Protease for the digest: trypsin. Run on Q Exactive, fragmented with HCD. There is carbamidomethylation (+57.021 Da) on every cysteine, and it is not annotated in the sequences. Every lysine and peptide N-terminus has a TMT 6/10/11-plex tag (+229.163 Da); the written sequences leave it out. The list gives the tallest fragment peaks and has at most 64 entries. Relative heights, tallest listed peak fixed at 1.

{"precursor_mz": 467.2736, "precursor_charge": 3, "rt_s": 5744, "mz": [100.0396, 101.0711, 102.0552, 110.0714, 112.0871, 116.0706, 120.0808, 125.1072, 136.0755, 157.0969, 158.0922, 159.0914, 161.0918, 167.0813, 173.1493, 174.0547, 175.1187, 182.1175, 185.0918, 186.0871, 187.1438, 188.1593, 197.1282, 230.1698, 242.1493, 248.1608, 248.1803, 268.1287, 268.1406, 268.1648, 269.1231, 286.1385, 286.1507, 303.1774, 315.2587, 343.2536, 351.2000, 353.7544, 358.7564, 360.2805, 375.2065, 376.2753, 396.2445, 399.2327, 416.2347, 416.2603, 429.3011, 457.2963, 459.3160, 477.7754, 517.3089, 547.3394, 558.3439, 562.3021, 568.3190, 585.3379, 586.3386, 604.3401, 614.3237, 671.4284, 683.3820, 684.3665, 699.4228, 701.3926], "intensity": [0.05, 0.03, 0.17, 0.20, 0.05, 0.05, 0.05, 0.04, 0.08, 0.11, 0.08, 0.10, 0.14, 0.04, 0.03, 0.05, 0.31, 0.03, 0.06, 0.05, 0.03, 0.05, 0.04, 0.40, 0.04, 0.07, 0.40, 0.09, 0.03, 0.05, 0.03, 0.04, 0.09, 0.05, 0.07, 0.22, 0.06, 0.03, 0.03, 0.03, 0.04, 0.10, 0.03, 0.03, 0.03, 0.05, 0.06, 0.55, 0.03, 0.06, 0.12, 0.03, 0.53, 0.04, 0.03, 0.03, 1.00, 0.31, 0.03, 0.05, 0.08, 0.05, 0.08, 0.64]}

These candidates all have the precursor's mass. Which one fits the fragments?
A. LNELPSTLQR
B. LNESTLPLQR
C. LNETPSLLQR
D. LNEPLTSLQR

Answer: A, LNELPSTLQR.

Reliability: 0.99
Peak labels: Q immonium (101.0711); E immonium (102.0552); R-NH3 immonium (112.0871); internal-PS-CO (157.0969); y1-NH3 (158.0922); internal-PS-H2O (167.0813); y1 (175.1187); internal-PS (185.0918); cleaved tag (230.1698); internal-LQ (242.1493); internal-PST-H2O (268.1287); internal-PST (286.1385); y2-NH3 (286.1507); y2 (303.1774); a1 (315.2587); b1 (343.2536); y6^2+ (351.2000); y3-NH3 (399.2327); y3 (416.2603); a2 (429.3011); b2 (457.2963); y4 (517.3089); a3 (558.3439); b3 (586.3386); y5 (604.3401); a4 (671.4284); y6-H2O (683.3820); y6-NH3 (684.3665); b4 (699.4228); y6 (701.3926)